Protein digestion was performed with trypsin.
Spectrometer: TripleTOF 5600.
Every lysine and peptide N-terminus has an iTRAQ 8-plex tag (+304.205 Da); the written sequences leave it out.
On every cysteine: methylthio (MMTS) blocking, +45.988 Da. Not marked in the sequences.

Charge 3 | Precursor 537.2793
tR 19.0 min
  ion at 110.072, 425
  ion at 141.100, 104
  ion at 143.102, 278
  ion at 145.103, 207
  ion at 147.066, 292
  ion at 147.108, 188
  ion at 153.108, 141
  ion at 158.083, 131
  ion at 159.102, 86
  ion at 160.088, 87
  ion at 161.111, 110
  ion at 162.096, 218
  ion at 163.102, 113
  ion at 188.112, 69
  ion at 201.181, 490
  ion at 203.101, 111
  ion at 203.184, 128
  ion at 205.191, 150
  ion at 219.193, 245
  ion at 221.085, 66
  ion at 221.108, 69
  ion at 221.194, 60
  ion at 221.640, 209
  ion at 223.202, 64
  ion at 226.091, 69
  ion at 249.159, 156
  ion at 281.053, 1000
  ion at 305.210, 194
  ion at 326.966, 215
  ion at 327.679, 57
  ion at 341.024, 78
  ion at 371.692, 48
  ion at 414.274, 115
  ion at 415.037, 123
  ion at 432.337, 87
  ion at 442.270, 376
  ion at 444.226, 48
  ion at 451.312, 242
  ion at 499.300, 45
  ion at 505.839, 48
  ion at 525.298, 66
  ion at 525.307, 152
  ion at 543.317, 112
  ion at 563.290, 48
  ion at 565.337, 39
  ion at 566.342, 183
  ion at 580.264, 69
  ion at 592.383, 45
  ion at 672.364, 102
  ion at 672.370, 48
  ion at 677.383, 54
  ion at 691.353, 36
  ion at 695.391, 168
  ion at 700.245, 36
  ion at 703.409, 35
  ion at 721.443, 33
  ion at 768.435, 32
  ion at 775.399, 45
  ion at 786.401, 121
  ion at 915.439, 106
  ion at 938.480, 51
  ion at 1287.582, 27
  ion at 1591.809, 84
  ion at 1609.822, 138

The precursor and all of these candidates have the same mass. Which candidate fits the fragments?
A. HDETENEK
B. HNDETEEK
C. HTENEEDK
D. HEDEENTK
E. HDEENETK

C

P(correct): 0.99
Interpreted peaks: 110.07 immonium H, 221.64 b1++, 305.21 tag ion, 327.68 b3-H2O++, 414.27 a1+, 442.27 b1+, 451.31 y1+, 525.31 b2-H2O+, 543.32 b2+, 566.34 y2+, 580.26 b7++, 672.36 b3+, 677.38 y3-H2O+, 695.39 y3+, 786.40 b4+, 915.44 b5+, 938.48 y5+, 1609.82 parent+